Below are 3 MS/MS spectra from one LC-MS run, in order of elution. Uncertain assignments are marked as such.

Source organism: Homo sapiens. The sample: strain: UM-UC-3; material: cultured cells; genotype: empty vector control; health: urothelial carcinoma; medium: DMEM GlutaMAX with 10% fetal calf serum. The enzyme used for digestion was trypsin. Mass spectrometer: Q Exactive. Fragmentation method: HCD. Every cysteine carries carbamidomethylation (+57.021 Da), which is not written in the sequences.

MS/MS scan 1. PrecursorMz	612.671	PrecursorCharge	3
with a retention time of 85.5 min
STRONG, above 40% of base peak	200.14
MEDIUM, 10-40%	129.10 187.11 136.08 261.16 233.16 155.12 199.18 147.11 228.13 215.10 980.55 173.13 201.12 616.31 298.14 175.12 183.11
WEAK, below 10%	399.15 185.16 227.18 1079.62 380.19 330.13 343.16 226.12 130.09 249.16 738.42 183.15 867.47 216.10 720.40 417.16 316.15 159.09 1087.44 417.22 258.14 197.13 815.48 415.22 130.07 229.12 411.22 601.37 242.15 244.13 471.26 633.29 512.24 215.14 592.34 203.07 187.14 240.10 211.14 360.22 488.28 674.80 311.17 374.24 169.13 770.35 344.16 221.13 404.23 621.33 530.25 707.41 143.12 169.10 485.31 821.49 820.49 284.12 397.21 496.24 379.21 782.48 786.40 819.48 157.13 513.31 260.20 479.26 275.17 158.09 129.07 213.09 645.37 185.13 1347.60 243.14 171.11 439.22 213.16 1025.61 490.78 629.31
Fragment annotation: no assignments
Plausible peptides: not identified
Part of the spectrum fits: ILFIFIDSDHTDNQR/3 at m/z 611.98, with 175.12 y(1); 227.18 b(2); 374.24 b(3); 417.22 y(3); 633.29 y(5); 770.35 y(6); 1087.44 y(9)

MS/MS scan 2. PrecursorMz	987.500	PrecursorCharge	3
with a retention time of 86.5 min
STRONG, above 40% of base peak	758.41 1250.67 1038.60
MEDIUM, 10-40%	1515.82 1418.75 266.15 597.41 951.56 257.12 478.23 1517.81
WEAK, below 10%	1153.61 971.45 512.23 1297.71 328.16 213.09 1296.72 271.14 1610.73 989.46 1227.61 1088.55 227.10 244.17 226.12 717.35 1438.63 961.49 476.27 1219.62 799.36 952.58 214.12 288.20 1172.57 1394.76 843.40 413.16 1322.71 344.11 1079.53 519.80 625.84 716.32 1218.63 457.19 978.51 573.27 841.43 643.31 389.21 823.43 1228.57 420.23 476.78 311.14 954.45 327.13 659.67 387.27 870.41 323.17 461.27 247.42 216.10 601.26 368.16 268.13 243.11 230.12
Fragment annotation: no assignments
Plausible peptides: unknown

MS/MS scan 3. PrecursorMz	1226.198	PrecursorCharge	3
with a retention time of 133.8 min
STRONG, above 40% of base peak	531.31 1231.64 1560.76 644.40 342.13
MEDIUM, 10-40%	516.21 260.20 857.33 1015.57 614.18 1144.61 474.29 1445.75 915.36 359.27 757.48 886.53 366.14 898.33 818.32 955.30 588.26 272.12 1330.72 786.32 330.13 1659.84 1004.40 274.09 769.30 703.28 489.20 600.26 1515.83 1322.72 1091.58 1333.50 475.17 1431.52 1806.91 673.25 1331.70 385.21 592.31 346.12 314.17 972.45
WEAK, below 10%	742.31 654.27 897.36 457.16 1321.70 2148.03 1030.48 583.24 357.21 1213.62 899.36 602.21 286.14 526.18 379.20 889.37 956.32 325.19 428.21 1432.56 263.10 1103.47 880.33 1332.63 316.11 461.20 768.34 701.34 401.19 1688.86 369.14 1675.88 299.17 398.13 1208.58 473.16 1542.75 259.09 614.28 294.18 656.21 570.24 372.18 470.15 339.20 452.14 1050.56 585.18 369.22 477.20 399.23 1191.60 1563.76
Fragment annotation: no assignments
Plausible peptides: no peptide assigned